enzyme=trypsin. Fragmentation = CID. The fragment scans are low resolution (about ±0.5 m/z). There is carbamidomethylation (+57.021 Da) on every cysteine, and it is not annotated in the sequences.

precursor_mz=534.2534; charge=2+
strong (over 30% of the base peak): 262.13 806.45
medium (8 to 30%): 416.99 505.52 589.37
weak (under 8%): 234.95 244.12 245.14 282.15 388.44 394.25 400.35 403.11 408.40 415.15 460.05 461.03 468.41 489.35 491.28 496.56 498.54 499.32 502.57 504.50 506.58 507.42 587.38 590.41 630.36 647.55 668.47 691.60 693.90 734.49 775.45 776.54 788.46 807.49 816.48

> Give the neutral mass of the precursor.
Result 1066.492 Da; calc: (m/z − 1.00728) × 2.

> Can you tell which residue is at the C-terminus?
Arginine [R].

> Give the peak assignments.
262.13 -> y2+ | 647.55 -> y6+ | 416.99 -> y7++ | 691.60 -> b6+ | 806.45 -> b7+ | 244.12 -> y2-H2O+ | 630.36 -> y6-NH3+ | 816.48 -> y7-NH3+ | 403.11 -> b3-H2O+ | 788.46 -> b7-H2O+ | 807.49 -> b7+ iso1

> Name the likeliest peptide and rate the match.
FSWGGRDSR
Estimated probability: 0.99

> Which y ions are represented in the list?
y2, y6 and y7.

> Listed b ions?
b6 and b7.

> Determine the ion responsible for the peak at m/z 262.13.
m/z 262.13 is identified as y2+, representing the last 2 residues (SR), charge 1+.